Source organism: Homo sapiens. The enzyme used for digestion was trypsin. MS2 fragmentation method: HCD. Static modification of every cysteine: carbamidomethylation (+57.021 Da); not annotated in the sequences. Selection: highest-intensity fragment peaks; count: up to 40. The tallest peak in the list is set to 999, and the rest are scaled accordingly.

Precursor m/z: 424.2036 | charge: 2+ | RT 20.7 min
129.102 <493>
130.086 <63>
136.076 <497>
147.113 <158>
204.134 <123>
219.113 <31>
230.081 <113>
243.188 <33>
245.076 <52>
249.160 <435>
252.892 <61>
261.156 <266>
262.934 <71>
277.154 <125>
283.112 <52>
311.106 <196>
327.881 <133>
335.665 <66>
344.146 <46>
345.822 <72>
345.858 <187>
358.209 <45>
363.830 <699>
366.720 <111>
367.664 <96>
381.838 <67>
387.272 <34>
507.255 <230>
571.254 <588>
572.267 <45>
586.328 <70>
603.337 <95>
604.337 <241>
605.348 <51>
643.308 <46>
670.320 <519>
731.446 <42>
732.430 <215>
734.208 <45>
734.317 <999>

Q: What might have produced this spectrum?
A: IYM[Oxidation]YGGK, probability 0.99

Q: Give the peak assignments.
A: 129.102 is y1-H2O, 130.086 is y1-NH3, 136.076 is Imm-Y, 147.113 is y1, 204.134 is y2, 249.160 is a2, 261.156 is y3, 277.154 is b2, 283.112 is internal YM[Oxidation]-CO, 311.106 is internal YM[Oxidation], 335.665 is y6-CH4SO++, 367.664 is y6++, 507.255 is y5-CH4SO, 571.254 is y5, 670.320 is y6-CH4SO, 734.317 is y6

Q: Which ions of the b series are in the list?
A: b2.

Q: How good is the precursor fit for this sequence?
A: The theoretical m/z is 424.2046, which gives an error of -2.3 ppm.

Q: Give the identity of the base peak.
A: What appears at m/z 734.317 is y6, namely the last 6 residues (YMYGGK), charge 1+.